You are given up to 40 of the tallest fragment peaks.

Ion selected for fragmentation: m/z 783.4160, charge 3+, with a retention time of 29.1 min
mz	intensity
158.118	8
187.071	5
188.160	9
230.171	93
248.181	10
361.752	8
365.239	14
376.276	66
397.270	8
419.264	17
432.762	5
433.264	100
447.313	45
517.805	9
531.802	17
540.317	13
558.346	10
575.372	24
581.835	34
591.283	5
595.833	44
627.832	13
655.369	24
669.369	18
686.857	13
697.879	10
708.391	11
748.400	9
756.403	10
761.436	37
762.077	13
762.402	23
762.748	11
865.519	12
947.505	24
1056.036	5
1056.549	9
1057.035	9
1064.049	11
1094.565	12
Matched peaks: 376.28: y1 +K(tmt) | 447.31: y2 +A | 575.37: y3 +Q | 761.44: y5 +GE | 947.51: y7 +GE | 1094.57: y8 +F | 865.52: b3 +(tmt)-YK(tmt)D | 433.26: b3++ | 627.83: b6++ +M(ox)NQ | 558.35: y3-NH3 | 365.24: a1 | 762.08: prec-CH4SO+++ | 187.07: GE internal | 230.17: tag ion
Candidate: (tmt)-YK(tmt)DM(ox)NQFGEGEQAK(tmt)
Confidence: 90%
Other possibilities: none
Modifications: a TMT 6/10/11-plex tag on the N-terminus, a TMT 6/10/11-plex tag on K2, oxidation on M4 and a TMT 6/10/11-plex tag on K14
Calculated monoisotopic mass: 2347.2087 Da
Error: +7.4 ppm
Share of listed intensity explained: 57%
Bond coverage: 7 of 13
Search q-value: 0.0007
Protein: Vigilin (Hdlbp, Q8VDJ3)
Residues: 89-102
Species: Mus musculus
Observed mass: 2347.226 Da
Order not shown by the fragments: Y1-D3, M4-Q6, G8-E9, G10-E11

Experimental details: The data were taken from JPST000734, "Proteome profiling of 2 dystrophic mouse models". organism=Mus musculus. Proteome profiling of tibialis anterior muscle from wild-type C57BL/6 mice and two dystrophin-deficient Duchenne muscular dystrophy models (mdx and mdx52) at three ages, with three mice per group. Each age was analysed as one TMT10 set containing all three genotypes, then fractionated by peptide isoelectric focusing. Conditions of this sample: strain: C57BL/6 background; material: tibialis anterior muscle; health: mixed: healthy and Duchenne muscular dystrophy models; time: 16 weeks of age; multiplexed genotypes: wild type, mdx, mdx52 (3 mice each); fraction: IEF fraction 63. The digestion used trypsin. Tandem mass spectra were obtained on Q Exactive by means of HCD fragmentation.